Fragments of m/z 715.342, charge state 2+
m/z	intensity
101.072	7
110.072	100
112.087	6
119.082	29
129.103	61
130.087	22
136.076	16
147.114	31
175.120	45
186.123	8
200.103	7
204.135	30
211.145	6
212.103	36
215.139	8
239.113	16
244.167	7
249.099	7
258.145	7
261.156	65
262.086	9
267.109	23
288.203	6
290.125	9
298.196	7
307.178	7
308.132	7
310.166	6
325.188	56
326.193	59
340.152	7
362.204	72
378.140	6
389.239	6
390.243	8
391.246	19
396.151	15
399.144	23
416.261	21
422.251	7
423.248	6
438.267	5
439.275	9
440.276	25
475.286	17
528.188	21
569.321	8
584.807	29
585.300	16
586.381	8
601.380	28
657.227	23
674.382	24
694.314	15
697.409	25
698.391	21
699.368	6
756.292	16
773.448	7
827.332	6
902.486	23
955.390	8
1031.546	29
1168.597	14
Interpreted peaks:
147.114: y1+ +K
204.135: y2+ +G
261.156: y3+ +G
362.204: y4+ +T
475.286: y5+ +I
674.382: y7+ +AQ
773.448: y8+ +V
902.486: y9+ +E
1031.546: y10+ +E
1168.597: y11+ +H
584.807: y11++
262.086: b2+ +TC(cam)
399.144: b3+ +H
528.188: b4+ +E
657.227: b5+ +E
756.292: b6+ +V
827.332: b7+ +A
955.390: b8+ +Q
129.103: y1-H2O+
130.087: y1-NH3+
186.123: y2-H2O+
200.103: int(AQ)
215.139: int(IT)
239.113: int(HE-CO)
249.099: int(HE-H2O)
267.109: int(HE)
378.140: int(HEE-H2O)
396.151: int(HEE)
101.072: immonium Q
110.072: immonium H
Top hit: TC(cam)HEEVAQITGGK - firm, 99%
PTMs: carbamidomethylation on C2
Intensity explained: 57%
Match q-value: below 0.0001
Order taken from the database: T1-C2

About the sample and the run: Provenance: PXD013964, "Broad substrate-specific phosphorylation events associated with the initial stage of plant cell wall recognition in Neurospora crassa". Sample source (organism): Neurospora crassa. Sample conditions: strain: FGSC 2489; genotype: wild type; medium: Vogel's salts, pre-grown on 2% sucrose; treatment: D-xylose; dose: 2 mM; time: 2 minute. Enzymatic digestion was performed using trypsin. Instrument = Q Exactive.